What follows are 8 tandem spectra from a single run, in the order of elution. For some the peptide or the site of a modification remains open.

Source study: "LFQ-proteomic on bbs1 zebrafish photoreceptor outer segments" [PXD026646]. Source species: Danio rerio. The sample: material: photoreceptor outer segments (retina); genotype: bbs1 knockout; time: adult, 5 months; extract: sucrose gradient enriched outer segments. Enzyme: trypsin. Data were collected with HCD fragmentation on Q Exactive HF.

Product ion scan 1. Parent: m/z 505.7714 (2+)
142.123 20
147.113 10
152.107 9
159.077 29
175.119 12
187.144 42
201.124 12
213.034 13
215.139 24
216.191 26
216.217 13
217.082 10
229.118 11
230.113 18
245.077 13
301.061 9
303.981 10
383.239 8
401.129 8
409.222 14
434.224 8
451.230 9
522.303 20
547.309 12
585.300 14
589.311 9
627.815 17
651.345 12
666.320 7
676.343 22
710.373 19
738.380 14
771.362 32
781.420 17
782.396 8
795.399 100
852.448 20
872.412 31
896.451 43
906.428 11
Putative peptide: LTGSEIYAR via the M+1 peak (secure, 99%)
Matched peaks: 175.119 is y1 +R, 409.222 is y3 +YA, 522.303 is y4 +I, 651.345 is y5 +E, 738.380 is y6 +S, 795.399 is y7 +G, 896.451 is y8 +T, 215.139 is b2 +LT, 187.144 is a2

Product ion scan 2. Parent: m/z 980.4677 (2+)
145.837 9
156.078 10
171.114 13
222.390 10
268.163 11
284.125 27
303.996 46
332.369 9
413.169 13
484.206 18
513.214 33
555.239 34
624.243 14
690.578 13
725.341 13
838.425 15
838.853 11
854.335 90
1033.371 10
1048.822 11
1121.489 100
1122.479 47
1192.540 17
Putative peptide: VALPADEAAPAVPDEPMEH via the M+1 peak (probable, 90%)
Matched peaks: 156.078 is y1 +H, 513.214 is y4 +PME, 854.335 is y7 +PDE, 1121.489 is y10 +PAV, 1192.540 is y11 +A, 171.114 is b2 +VA, 838.425 is b9, 624.243 is y5-H2O, 284.125 is int. PAD, 413.169 is int. PADE, 484.206 is int. PADEA, 555.239 is int. PADEAA

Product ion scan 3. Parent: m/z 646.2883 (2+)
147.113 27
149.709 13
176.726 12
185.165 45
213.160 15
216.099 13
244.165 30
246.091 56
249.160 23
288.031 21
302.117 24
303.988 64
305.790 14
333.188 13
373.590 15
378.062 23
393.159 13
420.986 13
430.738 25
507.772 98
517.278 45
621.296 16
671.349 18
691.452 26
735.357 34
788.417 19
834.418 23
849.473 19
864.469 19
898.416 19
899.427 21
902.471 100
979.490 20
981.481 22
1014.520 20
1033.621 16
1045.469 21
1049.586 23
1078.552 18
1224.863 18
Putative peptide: MNFYAM[+15.9949]PSWK via the M+1 peak (secure, 99%)
Matched peaks: 147.113 is y1 +K, 333.188 is y2 +W, 517.278 is y4 +PS, 735.357 is y6 +AM[+15.9949], 898.416 is y7 +Y, 1045.469 is y8 +F, 246.091 is b2 +MN, 393.159 is b3 +F, 671.349 is y6-CH4SO, 834.418 is y7-CH4SO, 981.481 is y8-CH4SO, 899.427 is y7 iso1

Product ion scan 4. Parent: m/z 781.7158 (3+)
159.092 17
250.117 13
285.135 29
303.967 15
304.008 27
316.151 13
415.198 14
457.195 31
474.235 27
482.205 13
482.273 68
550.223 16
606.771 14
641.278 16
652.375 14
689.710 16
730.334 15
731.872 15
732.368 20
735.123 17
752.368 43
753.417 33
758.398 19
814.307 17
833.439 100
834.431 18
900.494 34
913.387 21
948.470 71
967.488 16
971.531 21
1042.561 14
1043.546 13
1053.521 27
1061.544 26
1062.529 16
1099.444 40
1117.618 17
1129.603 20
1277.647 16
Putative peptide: HSDVNM[+15.9949]NVGELSAAFTAVPTHK via the M+2 peak (probable, 90%)
Matched peaks: 482.273 is y4, 652.375 is y6 +AV, 753.417 is y7 +T, 900.494 is y8 +F, 971.531 is y9 +A, 1042.561 is y10 +A, 1129.603 is y11 +S, 814.307 is b7, 913.387 is b8 +V, 457.195 is b8²⁺, 1099.444 is b10 +GE, 550.223 is b10²⁺, 606.771 is b11²⁺ +L, 641.278 is b12-H2O²⁺

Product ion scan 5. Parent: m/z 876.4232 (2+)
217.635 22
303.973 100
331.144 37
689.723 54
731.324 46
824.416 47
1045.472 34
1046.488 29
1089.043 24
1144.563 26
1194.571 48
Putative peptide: C[+57.0215]GIYLVGGSIPEEDGGK via the M+1 peak (probable, 90%)
Matched peaks: 731.324 is y7, 1045.472 is y11, 1144.563 is y12 +V, 331.144 is b3 +C[+57.0215]GI

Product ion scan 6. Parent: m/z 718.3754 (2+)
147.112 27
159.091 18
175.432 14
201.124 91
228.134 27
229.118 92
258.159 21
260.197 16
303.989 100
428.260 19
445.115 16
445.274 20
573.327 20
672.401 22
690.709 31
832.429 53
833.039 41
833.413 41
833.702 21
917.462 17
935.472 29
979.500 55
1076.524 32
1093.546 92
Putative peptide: DLINFC[+57.0215]VQNAIK via the M+1 peak (secure, 99%)
Matched peaks: 147.112 is y1 +K, 260.197 is y2 +I, 445.274 is y4 +NA, 573.327 is y5 +Q, 672.401 is y6 +V, 832.429 is y7 +C[+57.0215], 979.500 is y8 +F, 1093.546 is y9 +N, 229.118 is b2 +DL, 1076.524 is y9-NH3, 201.124 is a2, 228.134 is int. IN

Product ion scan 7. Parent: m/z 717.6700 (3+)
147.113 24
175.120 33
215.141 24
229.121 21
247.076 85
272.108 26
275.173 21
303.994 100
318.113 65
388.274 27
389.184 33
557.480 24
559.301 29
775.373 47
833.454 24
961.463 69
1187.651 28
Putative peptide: MDAVVEDSDLLWTDFHQK via the M+2 peak (probable, 90%)
Matched peaks: 147.113 is y1 +K, 275.173 is y2 +Q, 559.301 is y4 +FH, 775.373 is y6 +TD, 961.463 is y7 +W, 247.076 is b2 +MD, 318.113 is b3 +A, 229.121 is int. VE

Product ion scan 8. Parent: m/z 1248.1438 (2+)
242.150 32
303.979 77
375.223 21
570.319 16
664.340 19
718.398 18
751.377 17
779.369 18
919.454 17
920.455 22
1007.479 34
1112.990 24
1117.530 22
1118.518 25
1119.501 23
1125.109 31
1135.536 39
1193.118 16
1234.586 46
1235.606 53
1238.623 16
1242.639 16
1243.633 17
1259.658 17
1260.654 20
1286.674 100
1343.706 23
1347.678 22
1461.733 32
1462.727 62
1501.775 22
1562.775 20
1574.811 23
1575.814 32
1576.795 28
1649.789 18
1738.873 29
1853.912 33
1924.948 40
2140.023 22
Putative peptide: AGILSQADYLN[+0.9840]LVQC[+57.0215]ETLEDLK via the M+1 peak (favoured, 80%) / AGILSQADYLNLVQC[+57.0215]ETLEDLK via the M+2 peak (outside chance, 10%)
Matched peaks, assuming the first: 375.223 is y3 +DLK, 718.398 is y6 +TLE, 1007.479 is y8 +C[+57.0215]E, 1135.536 is y9 +Q, 1234.586 is y10 +V, 1347.678 is y11 +L, 1462.727 is y12 +N[+0.9840], 1575.814 is y13 +L, 1738.873 is y14 +Y, 1853.912 is y15 +D, 1924.948 is y16 +A, 2140.023 is y18 +SQ, 242.150 is b3 +AGI, 570.319 is b6 +LSQ, 919.454 is b9 +ADY, 1260.654 is b12 +LN[+0.9840]L, 1117.530 is y9-H2O, 1118.518 is y9-NH3, 1242.639 is b12-H2O, 1243.633 is b12-NH3, 1238.623 is precursor-H2O²⁺, 920.455 is b9 iso1